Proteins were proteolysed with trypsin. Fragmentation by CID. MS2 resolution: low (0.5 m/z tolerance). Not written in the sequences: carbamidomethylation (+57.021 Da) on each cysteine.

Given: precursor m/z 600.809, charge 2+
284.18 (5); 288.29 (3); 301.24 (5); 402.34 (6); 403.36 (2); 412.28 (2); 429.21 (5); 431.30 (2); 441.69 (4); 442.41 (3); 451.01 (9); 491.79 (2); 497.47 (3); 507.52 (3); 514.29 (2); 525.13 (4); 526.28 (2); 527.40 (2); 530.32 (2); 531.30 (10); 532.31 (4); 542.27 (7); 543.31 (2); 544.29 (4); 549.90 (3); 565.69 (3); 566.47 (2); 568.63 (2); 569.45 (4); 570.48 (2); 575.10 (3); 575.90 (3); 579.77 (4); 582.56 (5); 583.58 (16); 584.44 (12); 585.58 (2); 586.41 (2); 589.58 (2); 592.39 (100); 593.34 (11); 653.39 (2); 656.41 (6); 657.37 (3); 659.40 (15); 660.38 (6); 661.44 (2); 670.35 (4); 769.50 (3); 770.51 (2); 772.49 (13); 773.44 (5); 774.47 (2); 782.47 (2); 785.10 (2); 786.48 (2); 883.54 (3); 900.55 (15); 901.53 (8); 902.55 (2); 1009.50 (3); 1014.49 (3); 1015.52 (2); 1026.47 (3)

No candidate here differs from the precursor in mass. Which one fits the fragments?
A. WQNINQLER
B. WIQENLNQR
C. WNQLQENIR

Result: C, WNQLQENIR. Count of matched b and y ions: 8 for A, 7 for B and 14 for C.

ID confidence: 0.99
Peak labels: 288.29 y2 | 402.34 y3 | 531.30 y4 | 659.40 y5 | 772.49 y6 | 900.55 y7 | 451.01 y7^2 | 1014.49 y8 | 301.24 b2 | 429.21 b3 | 542.27 b4 | 670.35 b5 | 1026.47 b8 | 883.54 y7-NH3 | 284.18 b2-NH3 | 412.28 b3-NH3 | 653.39 b5-NH3 | 782.47 b6-NH3 | 1009.50 b8-NH3 | 403.36 y3+i | 532.31 y4+i | 543.31 b4+i | 660.38 y5+i | 773.44 y6+i | 901.53 y7+i | 1015.52 y8+i